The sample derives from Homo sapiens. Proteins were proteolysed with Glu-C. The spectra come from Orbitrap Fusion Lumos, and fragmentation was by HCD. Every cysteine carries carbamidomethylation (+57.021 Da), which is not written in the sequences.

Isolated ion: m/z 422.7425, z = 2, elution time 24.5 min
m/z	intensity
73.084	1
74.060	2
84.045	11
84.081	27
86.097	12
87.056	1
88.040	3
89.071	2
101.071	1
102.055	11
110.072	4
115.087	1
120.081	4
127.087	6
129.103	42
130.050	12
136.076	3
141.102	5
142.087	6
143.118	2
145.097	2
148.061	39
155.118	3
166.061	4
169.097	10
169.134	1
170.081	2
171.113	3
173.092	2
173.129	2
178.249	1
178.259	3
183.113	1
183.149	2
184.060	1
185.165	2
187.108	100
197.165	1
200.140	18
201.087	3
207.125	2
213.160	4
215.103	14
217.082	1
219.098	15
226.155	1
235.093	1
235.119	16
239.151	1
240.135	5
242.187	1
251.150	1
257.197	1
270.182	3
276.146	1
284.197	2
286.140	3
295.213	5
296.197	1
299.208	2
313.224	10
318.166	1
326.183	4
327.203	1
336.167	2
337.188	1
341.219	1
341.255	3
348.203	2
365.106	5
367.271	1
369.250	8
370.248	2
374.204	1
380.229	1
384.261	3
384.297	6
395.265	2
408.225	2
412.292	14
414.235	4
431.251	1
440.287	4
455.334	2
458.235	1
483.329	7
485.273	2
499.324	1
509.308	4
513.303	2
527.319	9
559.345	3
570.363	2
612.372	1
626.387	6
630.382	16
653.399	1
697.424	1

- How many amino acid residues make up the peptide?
  8 residues long.

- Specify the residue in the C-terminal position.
  E, that is, glutamate.

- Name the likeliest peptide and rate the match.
  1) DVAKIVAE (confidence 99%)

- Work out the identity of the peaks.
  187.11: a(2)+, 148.06: y(1)+, 84.08: immonium K-NH3, 200.14: internal AK, 630.38: y(6)+, 219.10: y(2)+, 215.10: b(2)+, 412.29: internal VAKI, 130.05: y(1)-H2O+, 86.10: immonium L/I, 102.06: immonium E, 84.05: immonium E-H2O, 313.22: internal AKI, 527.32: b(5)+, 626.39: b(6)+, 509.31: b(5)-H2O+, 414.24: b(4)+, 213.16: internal IV, 559.35: y(5)+, 341.26: internal KIV, 171.11: internal VA, 201.09: y(2)-H2O+, 88.04: a(1)+, 286.14: b(3)+, 299.21: internal VAK, 185.17: internal IV-CO, 143.12: internal VA-CO, 284.20: internal IVA, 318.17: y(3)+, 697.42: b(7)+, 431.25: y(4)+, 242.19: internal KI, 612.37: y(6)-H2O+, 499.32: a(5)+

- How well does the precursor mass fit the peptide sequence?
  theoretical_mz=422.7424; error=+0.3 ppm.

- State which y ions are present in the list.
  y1, y2, y3, y4, y5 and y6.

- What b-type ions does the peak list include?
  b2, b3, b4, b5, b6 and b7.